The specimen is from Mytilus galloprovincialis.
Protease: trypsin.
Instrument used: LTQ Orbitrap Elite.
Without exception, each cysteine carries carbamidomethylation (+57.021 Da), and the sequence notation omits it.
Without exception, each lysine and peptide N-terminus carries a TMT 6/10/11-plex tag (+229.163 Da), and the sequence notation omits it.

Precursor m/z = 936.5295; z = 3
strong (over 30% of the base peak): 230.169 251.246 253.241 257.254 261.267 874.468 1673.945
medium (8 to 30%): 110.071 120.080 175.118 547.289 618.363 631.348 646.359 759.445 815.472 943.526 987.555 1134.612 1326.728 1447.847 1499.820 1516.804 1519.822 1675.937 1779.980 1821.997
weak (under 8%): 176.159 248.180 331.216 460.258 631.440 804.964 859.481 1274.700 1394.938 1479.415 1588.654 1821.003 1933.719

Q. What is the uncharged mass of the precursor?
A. The calculation (m/z − 1.00728) × 3 returns 2806.567 Da.

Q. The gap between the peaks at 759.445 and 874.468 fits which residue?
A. Taking the difference yields 115.023, in agreement with aspartate (D), residue mass 115.027.

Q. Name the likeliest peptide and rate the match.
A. {"TESVLDLFPEFKQAIGGLQTR": 0.99}

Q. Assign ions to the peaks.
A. Imm-F at 120.080, y1 at 175.118, cleaved tag at 230.169, b1 at 331.216, b2 at 460.258, b3 at 547.289, a4 at 618.363, y6 at 631.348, b4 at 646.359, b5 at 759.445, y8 at 815.472, int. PEFKQ at 859.481, b6 at 874.468, y9 at 943.526, b7 at 987.555, b8 at 1134.612, y11 at 1447.847, y13 at 1673.945, y14 at 1821.003

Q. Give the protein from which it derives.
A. Putative C1q domain containing protein MgC1q44 (MgC1q44, F0V481), residues 18 to 38.

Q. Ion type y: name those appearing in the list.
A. y1, y6, y8, y9, y11, y13 and y14.

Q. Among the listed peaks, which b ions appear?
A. b1, b2, b3, b4, b5, b6, b7 and b8.

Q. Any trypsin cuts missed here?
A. Cleavage did not occur after K12; the total is 1.